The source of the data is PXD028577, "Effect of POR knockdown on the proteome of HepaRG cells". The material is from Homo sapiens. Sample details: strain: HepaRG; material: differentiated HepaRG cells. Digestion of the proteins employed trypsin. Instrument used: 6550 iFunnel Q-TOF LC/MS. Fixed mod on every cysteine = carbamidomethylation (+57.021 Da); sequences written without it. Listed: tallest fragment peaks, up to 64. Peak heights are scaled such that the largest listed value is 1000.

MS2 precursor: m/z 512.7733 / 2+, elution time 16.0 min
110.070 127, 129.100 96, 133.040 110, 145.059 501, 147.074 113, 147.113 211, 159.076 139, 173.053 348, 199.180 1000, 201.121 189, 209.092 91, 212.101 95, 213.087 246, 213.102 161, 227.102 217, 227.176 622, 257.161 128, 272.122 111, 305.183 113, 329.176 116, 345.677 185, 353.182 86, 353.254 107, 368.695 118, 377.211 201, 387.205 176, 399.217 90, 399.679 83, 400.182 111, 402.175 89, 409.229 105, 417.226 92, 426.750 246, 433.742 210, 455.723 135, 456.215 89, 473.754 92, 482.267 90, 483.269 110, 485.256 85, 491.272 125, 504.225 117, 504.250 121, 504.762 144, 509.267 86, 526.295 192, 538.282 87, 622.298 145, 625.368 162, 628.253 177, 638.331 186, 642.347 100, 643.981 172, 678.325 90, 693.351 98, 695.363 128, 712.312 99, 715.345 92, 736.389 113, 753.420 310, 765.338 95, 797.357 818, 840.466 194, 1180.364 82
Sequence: (+43.01)-EVQVEHIK
How sure: very likely, 90%
Mods: carbamylation on the N-terminus
Elemental formula: C44H73N13O15
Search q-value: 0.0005
From protein: Carboxymethylenebutenolidase homolog (CMBL, Q96DG6)
Position in protein: 24-31
Protein's organism: Homo sapiens
Observed mass: 1023.532 Da
Fragment ions: immonium H (110.070), a1 (145.059), y1 (147.113), b1 (173.053), b2 (272.122), y6-NH3²⁺ (368.695), y6²⁺ (377.211), b3 (400.182), y7²⁺ (426.750), precursor-NH3²⁺ (504.250), y4-NH3 (509.267), y4 (526.295), y5 (625.368), y6-NH3 (736.389), y6 (753.420), b6 (765.338)